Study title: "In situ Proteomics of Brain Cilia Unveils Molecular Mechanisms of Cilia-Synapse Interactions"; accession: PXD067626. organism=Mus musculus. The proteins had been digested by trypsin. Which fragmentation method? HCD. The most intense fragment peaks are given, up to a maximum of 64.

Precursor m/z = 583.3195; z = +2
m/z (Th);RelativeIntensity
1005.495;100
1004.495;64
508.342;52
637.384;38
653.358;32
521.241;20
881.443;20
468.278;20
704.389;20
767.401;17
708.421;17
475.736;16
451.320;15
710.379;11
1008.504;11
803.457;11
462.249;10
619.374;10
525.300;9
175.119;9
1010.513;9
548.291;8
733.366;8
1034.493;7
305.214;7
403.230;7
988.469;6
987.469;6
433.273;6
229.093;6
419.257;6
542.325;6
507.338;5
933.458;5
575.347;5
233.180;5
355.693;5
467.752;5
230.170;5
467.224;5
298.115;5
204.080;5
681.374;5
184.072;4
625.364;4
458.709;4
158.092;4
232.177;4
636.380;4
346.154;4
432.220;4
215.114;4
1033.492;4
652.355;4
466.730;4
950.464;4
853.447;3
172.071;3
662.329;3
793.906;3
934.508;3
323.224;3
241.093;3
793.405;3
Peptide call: (tmtpro)-QAAEVMGR
Probability correct: 0.90
Lower-ranked matches: none close
Precursor error: -0.1 ppm | Matched intensity: 13% | Backbone bonds with an ion: 6 of 7 | Observed mass: 1164.624 Da | Order not shown by the fragments: M6-G7
Fragment assignments: 175.119 -> y1 +R; 462.249 -> y4 +VMG; 662.329 -> y6 +AE; 733.366 -> y7 +A; 433.273 -> b1 +(tmtpro)-Q; 575.347 -> b3 +AA; 704.389 -> b4 +E; 803.457 -> b5 +V; 158.092 -> y1-NH3; 215.114 -> y2-NH3; 346.154 -> y3-NH3; 305.214 -> cleaved tag